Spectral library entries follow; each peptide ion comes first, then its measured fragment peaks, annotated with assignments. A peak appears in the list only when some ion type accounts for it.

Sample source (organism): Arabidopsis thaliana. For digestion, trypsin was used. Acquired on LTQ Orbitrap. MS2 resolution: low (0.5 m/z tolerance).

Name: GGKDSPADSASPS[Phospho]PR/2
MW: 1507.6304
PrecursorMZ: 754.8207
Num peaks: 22
272.22 57 y2
358.36 20 b4
438.33 77 y4-H3PO4
536.25 34 y4
623.13 29 y5
648.79 24 y13-H3PO4++
683.47 30 y7-H3PO4
706.10 999 precursor-H3PO4++
728.41 141 b8
729.47 22 b8 M+1
745.96 59 precursor-H2O++
781.37 78 y7
955.41 32 b11-H2O
966.55 17 y10-H3PO4
973.47 94 b11
974.41 24 b11 M+1
1053.63 15 y11-H3PO4
1064.63 42 y10
1139.48 75 b13-H3PO4
1140.61 18 b13-H3PO4 M+1
1151.58 30 y11
1237.39 26 b13
ID confidence: 95%